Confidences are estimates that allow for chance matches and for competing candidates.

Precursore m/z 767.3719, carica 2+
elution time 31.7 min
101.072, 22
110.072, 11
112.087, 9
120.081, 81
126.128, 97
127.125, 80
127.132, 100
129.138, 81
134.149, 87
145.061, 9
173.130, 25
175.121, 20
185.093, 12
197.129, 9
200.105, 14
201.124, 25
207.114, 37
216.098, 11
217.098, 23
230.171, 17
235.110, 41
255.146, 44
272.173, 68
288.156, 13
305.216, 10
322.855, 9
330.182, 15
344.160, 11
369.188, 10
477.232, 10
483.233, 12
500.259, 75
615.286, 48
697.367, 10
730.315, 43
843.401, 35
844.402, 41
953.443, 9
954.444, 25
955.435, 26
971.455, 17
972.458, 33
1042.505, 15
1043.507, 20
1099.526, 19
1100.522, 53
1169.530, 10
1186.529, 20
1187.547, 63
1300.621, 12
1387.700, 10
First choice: FSLSGAQIDDNNPR [high, 99%]
Explained intensity: 51%
Labelled peaks:
175.121  y1
272.173  y2
500.259  y4
615.286  y5
730.315  y6
843.401  y7
971.455  y8
1042.505  y9
1099.526  y10
1186.529  y11
235.110  b2
255.146  y2-17
369.188  y3-17
483.233  y4-17
953.443  y8-18
954.444  y8-17
477.232  y8-18^2
1169.530  y11-17
217.098  b2-18
330.182  b3-18
207.114  a2
145.061  internal-SG
173.130  internal-SL-28
200.105  internal-AQ
201.124  internal-SL
216.098  internal-SGA
288.156  internal-SLS
344.160  internal-SGAQ
101.072  immonium Q
112.087  immonium R-17
120.081  immonium F

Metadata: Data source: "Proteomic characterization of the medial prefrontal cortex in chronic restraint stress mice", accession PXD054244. Material from Mus musculus was analysed. Sample details: material: medial prefrontal cortex. Digestion of the proteins employed trypsin. Mass spectrometer: Orbitrap Fusion Lumos.